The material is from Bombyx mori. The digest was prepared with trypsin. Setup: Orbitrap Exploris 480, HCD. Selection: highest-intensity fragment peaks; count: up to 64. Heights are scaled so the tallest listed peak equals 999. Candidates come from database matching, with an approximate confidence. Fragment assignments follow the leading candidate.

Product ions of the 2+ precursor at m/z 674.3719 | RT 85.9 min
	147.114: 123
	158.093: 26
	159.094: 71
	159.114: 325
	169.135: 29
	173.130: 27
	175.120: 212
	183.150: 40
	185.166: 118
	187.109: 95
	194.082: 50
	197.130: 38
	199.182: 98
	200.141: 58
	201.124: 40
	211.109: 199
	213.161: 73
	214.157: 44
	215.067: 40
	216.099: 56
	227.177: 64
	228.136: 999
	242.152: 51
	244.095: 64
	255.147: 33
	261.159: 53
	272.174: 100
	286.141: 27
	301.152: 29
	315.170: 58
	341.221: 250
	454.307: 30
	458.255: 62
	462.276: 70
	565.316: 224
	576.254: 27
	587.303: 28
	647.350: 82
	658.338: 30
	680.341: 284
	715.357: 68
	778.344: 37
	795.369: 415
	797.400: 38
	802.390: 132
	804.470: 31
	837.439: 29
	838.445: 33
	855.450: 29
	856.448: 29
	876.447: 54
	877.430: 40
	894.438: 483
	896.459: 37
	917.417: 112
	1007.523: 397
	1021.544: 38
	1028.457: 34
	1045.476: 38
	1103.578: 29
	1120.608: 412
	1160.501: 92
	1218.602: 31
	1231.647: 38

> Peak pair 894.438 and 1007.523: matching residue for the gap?
The gap comes to 113.085. The residue that fits is leucine or isoleucine (L/I), residue mass 113.084.

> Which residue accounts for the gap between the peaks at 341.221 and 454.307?
Observed 113.086, residue mass 113.084, matched to leucine or isoleucine (L/I).

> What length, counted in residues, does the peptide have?
It has 11 residues.

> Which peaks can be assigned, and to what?
158.09 -> y1-NH3; 175.12 -> y1; 185.17 -> internal IV-CO; 199.18 -> internal II-CO; 200.14 -> a2; 211.11 -> b2-NH3; 213.16 -> internal IV; 214.16 -> internal QI-CO; 227.18 -> internal II; 228.14 -> b2; 242.15 -> internal QI; 341.22 -> b3; 454.31 -> b4; 565.32 -> y4; 680.34 -> y5; 778.34 -> y6-NH3; 795.37 -> y6; 894.44 -> y7; 1007.52 -> y8; 1103.58 -> y9-NH3; 1120.61 -> y9; 1231.65 -> y10-NH3

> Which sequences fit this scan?
1. VQIIVN(deam)DNLYR (0.99)

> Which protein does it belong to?
1,4-alpha-glucan branching enzyme (A0A8R2GAR6), residues 132 to 142.

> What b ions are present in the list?
b2, b3 and b4.

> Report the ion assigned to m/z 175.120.
m/z 175.120 is identified as y1, representing the last residue (R), charge 1+.

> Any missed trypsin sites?
Zero.